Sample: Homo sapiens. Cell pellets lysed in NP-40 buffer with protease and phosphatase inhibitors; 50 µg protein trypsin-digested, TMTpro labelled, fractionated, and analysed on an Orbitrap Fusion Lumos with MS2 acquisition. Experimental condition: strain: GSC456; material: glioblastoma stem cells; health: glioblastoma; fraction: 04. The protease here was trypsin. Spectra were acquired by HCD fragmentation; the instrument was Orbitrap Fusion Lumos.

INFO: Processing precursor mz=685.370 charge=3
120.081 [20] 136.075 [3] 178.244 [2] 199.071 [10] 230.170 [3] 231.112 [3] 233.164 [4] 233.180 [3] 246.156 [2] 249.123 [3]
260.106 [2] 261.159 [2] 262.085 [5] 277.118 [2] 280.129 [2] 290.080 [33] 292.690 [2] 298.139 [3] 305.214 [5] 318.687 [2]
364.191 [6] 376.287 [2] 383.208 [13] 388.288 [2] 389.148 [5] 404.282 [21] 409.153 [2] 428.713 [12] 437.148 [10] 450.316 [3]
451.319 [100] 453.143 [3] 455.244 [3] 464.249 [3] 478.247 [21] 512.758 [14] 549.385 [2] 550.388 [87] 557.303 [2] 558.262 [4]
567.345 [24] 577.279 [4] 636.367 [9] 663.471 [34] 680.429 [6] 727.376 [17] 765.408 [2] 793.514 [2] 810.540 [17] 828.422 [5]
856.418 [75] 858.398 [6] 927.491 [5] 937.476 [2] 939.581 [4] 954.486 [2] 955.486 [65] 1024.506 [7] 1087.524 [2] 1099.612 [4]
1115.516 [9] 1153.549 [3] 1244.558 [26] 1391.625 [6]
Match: [TMTpro]-VYC[Carbamidomethyl]EVC[Carbamidomethyl]EFLVK[TMTpro]
ID confidence: almost certain, 99%
Modifications: a TMTpro tag on the N-terminus, carbamidomethylation on C3, carbamidomethylation on C6 and a TMTpro tag on K11 | Chemical formula: C81[13C]14H150N16[15N]4O25S2 | Explained intensity: 79% | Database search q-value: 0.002 | Source protein: Prosaposin (PSAP, P07602) | Location: 313-323 | Organism: Homo sapiens | Measured neutral mass: 2053.088 Da | Cleavage: one end was not made by the enzyme | Stretches of unproven order: none
Peaks accounted for: 451.319: y1+, 550.388: y2+, 856.418: b4+, 955.486: b5+, 663.471: y3+, 290.080: int. C[Carbamidomethyl]E, 1244.558: b7+, 567.345: b2+, 404.282: b1+, 120.081: imm. F, 810.540: y4+, 727.376: b3+, 437.148: int. C[Carbamidomethyl]EF, 1115.516: b6+, 1391.625: b8+, 305.214: tag ion, 389.148: int. C[Carbamidomethyl]EV, 262.085: int. C[Carbamidomethyl]E-CO, 828.422: a4+, 927.491: a5+, 1099.612: y6+, 233.164: int. FL-CO, 939.581: y5+, 453.143: int. YC[Carbamidomethyl]E, 249.123: int. EF-CO, 136.075: imm. Y, 937.476: b5-H2O+, 793.514: y4-NH3+, 277.118: int. EF, 260.106: int. VC[Carbamidomethyl], 376.287: a1+, 261.159: int. FL, 1087.524: a6+